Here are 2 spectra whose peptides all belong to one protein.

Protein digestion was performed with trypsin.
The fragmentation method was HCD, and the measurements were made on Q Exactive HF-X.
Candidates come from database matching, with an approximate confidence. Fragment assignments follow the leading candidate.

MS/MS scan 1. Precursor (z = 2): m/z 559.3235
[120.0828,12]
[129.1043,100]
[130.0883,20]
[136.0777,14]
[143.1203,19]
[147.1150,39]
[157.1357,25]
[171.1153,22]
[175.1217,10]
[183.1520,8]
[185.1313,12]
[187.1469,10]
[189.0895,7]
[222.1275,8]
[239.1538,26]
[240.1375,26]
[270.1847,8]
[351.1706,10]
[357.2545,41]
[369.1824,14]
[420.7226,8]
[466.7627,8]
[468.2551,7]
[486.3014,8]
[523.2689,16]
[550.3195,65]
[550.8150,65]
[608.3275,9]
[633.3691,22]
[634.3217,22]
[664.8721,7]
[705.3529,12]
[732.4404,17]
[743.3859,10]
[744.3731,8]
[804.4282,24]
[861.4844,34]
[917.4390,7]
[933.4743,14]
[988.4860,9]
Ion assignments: 147.1150 = y1, 357.2545 = y3, 486.3014 = y4, 633.3691 = y5, 732.4404 = y6, 861.4844 = y7, 129.1043 = y1-H2O, 130.0883 = y1-NH3, 239.1538 = b2-H2O, 240.1375 = b2-NH3, 369.1824 = b3-NH3, 468.2551 = b4-NH3, 743.3859 = b6-H2O, 744.3731 = b6-NH3, 420.7226 = b7-H2O 2+, 550.3195 = p-H2O 2+, 550.8150 = p-NH3 2+, 120.0828 = imm F
Plausible peptides:
  QKEVFEPIK: confident, 99%

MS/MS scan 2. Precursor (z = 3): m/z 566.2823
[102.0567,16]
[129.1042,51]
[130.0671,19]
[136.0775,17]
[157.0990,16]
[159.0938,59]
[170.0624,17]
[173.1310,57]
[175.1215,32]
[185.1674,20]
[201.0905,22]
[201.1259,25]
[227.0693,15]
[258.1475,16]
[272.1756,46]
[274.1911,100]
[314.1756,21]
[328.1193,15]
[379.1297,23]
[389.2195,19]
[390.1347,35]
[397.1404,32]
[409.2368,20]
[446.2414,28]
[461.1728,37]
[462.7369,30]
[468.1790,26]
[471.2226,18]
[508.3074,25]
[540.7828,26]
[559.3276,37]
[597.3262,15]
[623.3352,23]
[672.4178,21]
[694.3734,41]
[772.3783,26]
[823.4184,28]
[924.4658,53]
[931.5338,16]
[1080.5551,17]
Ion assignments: 175.1215 = y1, 272.1756 = y2, 409.2368 = y3, 508.3074 = y4, 623.3352 = y5, 694.3734 = y6, 823.4184 = y7, 924.4658 = y8, 462.7369 = y8 2+, 1080.5551 = y10, 540.7828 = y10 2+, 597.3262 = y11 2+, 227.0693 = b2-H2O, 328.1193 = b3-H2O, 102.0567 = a1, 258.1475 = GVT internal
Plausible peptides:
  EDTSALGVTEADVHPR: confident, 99%

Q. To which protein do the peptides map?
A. Cysteine--tRNA ligase (cysS, A0A1D2LV38, Brochothrix thermosphacta).

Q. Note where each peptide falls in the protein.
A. QKEVFEPIK (12-20), EDTSALGVTEADVHPR (99-114).

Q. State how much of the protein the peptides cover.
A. The protein has 472 residues and they cover 25 of them (5%).